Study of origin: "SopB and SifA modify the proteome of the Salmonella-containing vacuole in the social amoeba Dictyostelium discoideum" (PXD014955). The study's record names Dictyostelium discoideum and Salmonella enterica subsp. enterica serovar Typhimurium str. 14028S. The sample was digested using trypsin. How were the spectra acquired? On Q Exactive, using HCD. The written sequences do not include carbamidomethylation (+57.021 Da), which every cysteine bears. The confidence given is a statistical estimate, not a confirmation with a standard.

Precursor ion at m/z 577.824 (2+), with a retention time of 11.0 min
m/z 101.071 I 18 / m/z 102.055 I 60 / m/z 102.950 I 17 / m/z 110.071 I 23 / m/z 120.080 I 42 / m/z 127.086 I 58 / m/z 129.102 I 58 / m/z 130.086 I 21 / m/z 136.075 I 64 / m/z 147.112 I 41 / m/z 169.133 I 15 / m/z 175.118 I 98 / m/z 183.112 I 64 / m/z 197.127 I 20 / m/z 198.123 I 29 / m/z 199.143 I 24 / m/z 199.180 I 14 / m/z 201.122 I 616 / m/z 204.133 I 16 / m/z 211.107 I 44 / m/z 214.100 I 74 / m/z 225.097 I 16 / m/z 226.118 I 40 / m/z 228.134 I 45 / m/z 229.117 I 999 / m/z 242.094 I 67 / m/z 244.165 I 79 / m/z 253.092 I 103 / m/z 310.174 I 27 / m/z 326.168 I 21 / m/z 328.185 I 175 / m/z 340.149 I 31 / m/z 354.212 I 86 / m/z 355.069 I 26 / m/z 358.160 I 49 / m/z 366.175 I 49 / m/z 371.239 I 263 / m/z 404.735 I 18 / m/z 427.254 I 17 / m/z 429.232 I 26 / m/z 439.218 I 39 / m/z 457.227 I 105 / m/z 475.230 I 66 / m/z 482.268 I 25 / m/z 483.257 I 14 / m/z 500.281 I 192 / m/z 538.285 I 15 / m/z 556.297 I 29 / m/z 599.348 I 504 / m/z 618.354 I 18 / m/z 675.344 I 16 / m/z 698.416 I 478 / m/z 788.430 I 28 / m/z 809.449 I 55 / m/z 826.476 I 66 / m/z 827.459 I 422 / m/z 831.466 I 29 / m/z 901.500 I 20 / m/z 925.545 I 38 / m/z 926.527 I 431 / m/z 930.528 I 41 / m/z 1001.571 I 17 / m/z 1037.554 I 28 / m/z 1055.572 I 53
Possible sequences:
* VEVQ[Deamidated]VVEPVR, high
Theoretical neutral mass: 1153.6343 Da
From protein: Major vault protein beta (mvpB, P54659)
Residues: 163-172
Taxon: Dictyostelium discoideum
Neutral mass: 1153.633 Da
Residues whose order the peaks leave open: P8-V9
Ion assignments: immonium E at 102.06; internal PV-CO at 169.13; y1 at 175.12; internal PV at 197.13; internal VV at 199.14; a2 at 201.12; b2-H2O at 211.11; b2 at 229.12; b3-H2O at 310.17; internal VEP at 326.17; b3 at 328.19; internal EVQ[Deamidated]-H2O at 340.15; y3-NH3 at 354.21; internal EVQ[Deamidated] at 358.16; y3 at 371.24; internal VQ[Deamidated]VV at 427.25; a4 at 429.23; b4-H2O at 439.22; b4 at 457.23; y4-H2O at 482.27; y4-NH3 at 483.26; y4 at 500.28; b5-H2O at 538.29; b5 at 556.30; y5 at 599.35; y6 at 698.42; y7-H2O at 809.45; y7 at 827.46; y8 at 926.53; y9-H2O at 1037.55; y9 at 1055.57